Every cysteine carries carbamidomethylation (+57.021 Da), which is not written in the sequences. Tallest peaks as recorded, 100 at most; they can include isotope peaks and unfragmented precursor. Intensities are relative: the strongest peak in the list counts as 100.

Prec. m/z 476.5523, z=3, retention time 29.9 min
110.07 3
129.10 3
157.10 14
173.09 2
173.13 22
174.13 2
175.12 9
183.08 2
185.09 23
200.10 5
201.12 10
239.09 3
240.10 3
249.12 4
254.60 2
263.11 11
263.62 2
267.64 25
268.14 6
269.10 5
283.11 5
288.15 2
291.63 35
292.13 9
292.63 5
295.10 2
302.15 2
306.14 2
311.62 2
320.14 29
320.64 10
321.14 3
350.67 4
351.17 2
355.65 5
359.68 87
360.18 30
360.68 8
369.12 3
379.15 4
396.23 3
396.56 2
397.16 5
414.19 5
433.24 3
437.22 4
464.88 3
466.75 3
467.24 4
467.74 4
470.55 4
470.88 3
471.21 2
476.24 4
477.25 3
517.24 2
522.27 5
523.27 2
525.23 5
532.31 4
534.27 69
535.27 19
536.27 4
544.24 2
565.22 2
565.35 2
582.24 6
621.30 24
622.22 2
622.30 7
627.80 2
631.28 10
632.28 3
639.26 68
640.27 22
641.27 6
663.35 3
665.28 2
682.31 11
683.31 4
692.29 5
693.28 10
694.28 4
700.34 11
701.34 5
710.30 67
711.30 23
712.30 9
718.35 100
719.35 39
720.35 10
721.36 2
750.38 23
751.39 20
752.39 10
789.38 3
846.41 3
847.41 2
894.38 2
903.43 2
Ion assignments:
y(6): 718.35
y(6)++: 359.68
y(4): 534.27
b(6): 639.26
b(7): 710.30
y(6) isotope: 719.35
b(5)++: 291.63
y(6)++ isotope: 360.18
b(6)++: 320.14
y(4)++: 267.64
y(5): 621.30
PS internal: 185.09
b(7) isotope: 711.30
b(6) isotope: 640.27
y(4) isotope: 535.27
PS-CO internal: 157.10
y(6)-H2O: 700.34
a(7): 682.31
b(4)++: 263.11
b(7)-NH3: 693.28
y(6) 2nd isotope: 720.35
b(6)++ isotope: 320.64
b(5)++ isotope: 292.13
y(1): 175.12
b(7) 2nd isotope: 712.30
y(6)++ 2nd isotope: 360.68
y(5) isotope: 622.30
b(6) 2nd isotope: 641.27
y(4)++ isotope: 268.14
b(5): 582.24
b(2): 269.10
b(7)-H2O: 692.29
b(4): 525.23
b(5)++ 2nd isotope: 292.63
y(6)-H2O isotope: 701.34
b(7)++: 355.65
b(3): 397.16
b(5)-NH3++: 283.11
b(7)-NH3 isotope: 694.28
prec-H2O+++: 470.55
y(6)-H2O++: 350.67
y(3): 437.22
b(3)-H2O: 379.15
a(7) isotope: 683.31
y(4) 2nd isotope: 536.27
y(7): 789.38
prec-H2O+++ isotope: 470.88
b(6)++ 2nd isotope: 321.14
Imm-H: 110.07
y(8): 846.41
prec-H2O+++ 2nd isotope: 471.21
PSPFD internal: 544.24
y(5)-H2O++: 302.15
y(6)-H2O++ isotope: 351.17
y(4)-NH3: 517.24
b(6)-NH3++: 311.62
y(8) isotope: 847.41
y(9): 903.43
b(9): 894.38
b(4)++ isotope: 263.62
b(5)-NH3: 565.22
b(4)-NH3++: 254.60
y(6) 3rd isotope: 721.36
First choice: HMQQGGAPSPFDR 99%
Chemical formula: C60H90N20O19S; Calculated mass: 1426.6412 Da; Matched intensity: 83%; Bonds covered: 10 of 12; Protein's organism: Homo sapiens; Neutral mass: 1426.635 Da; Order taken from the database: H1-M2, F11-D12

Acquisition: The specimen is from Homo sapiens. Fragmentation used: HCD.